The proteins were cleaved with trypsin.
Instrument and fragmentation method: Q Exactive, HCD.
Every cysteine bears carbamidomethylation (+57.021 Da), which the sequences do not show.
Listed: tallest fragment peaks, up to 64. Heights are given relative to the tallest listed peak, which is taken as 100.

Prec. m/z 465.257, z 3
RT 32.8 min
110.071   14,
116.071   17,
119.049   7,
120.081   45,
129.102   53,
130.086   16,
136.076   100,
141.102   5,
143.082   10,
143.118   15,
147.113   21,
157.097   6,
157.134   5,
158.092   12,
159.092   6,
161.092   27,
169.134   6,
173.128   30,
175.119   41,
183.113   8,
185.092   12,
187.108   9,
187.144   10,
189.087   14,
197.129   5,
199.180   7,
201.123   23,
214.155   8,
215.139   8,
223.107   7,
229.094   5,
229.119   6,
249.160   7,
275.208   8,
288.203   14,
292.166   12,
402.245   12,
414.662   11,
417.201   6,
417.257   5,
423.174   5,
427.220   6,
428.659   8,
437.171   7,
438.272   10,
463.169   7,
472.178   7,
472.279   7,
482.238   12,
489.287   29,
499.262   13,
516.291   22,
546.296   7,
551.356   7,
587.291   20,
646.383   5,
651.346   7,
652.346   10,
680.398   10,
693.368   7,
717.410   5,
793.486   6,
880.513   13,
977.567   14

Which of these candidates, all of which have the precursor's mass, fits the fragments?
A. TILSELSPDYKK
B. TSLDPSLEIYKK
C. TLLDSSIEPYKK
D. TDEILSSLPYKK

TSLDPSLEIYKK, choice B. b and y ions with a match: 4 for A, 11 for B, 4 for C and 3 for D.

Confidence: 99%
Assignments:
  129.102 y1-H2O
  130.086 y1-NH3
  136.076 immonium Y
  147.113 y1
  161.092 a2
  189.087 b2
  275.208 y2
  417.201 b4
  427.220 int(PSLE)
  438.272 y3
  489.287 y8++
  551.356 y4
  680.398 y5
  793.486 y6
  880.513 y7
  977.567 y8